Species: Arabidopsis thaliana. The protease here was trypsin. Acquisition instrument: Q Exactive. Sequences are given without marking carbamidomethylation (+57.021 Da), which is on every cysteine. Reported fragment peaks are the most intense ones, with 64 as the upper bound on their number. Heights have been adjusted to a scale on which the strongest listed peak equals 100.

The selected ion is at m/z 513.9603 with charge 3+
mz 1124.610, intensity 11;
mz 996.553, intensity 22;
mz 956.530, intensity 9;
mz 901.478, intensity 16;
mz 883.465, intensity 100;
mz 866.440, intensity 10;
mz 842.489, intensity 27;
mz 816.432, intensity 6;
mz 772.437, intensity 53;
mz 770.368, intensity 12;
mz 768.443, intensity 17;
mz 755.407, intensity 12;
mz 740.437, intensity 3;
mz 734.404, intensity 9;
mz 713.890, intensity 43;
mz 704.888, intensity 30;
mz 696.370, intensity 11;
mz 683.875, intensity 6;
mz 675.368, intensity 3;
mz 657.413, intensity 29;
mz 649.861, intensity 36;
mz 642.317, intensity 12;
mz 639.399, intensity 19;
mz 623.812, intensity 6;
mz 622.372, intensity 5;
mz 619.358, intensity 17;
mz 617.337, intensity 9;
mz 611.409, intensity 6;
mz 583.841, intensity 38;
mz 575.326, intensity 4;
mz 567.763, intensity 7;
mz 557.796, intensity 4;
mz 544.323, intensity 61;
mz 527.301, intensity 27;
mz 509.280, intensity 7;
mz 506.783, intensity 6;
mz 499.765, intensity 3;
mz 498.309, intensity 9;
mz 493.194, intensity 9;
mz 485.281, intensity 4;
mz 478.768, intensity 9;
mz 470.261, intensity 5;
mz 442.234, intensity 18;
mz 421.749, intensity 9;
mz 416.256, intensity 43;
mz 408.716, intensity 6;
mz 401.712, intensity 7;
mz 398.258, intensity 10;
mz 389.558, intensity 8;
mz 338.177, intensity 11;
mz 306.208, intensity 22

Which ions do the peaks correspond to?
| m/z | ion |
|---|---|
| 398.26 | b3 |
| 416.26 | y3 |
| 442.23 | b7 2+ |
| 470.26 | int DLQI |
| 509.28 | b4-NH3 |
| 527.30 | y4-NH3 |
| 544.32 | y4 |
| 619.36 | b10 2+ |
| 622.37 | b5-NH3 |
| 639.40 | b5 |
| 649.86 | y10 2+ |
| 657.41 | y5 |
| 704.89 | y11-H2O 2+ |
| 713.89 | y11 2+ |
| 755.41 | y6-NH3 |
| 768.44 | b6 |
| 772.44 | y6 |
| 866.44 | b7-NH3 |
| 883.47 | b7 |
| 901.48 | y7 |
| 996.55 | b8 |
| 1124.61 | b9 |

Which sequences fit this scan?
{"LQRQLEDLQIQR": "99%"}

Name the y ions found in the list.
y3, y4, y5, y6, y7, y10 and y11.

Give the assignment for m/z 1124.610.
For m/z 1124.610, the assignment is b9: the first 9 residues (LQRQLEDLQ), charge 1+.

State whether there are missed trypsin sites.
1 left uncut: after R3.